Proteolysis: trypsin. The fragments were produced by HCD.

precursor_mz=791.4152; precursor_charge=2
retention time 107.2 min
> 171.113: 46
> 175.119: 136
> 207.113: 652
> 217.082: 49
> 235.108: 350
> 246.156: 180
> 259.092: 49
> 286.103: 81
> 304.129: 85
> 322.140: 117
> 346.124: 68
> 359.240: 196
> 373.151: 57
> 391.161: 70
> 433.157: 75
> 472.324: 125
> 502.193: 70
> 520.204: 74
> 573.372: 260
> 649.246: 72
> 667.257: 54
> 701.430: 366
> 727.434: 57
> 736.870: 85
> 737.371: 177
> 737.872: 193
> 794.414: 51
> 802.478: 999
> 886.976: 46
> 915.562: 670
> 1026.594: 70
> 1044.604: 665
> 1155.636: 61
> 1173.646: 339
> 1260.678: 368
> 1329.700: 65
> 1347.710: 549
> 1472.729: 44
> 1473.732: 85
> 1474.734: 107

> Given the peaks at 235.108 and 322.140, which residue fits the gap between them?
The two peaks differ by 87.032; this matches serine (S), residue mass 87.032.

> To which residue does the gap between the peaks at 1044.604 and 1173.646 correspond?
Taking the difference yields 129.042, in agreement with glutamate (E), residue mass 129.043.

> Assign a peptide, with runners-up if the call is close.
* SFSSEELTQTLLAR, probability 0.90

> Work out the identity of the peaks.
175.119 y1, 207.113 a2, 217.082 internal SE, 235.108 b2, 246.156 y2, 259.092 internal EE, 304.129 b3-H2O, 322.140 b3, 346.124 internal SEE, 359.240 y3, 391.161 b4-H2O, 433.157 internal SSEE, 472.324 y4, 520.204 b5-H2O, 573.372 y5, 649.246 b6-H2O, 667.257 b6, 701.430 y6, 802.478 y7, 915.562 y8, 1026.594 y9-H2O, 1044.604 y9, 1155.636 y10-H2O, 1173.646 y10, 1260.678 y11, 1329.700 y12-H2O, 1347.710 y12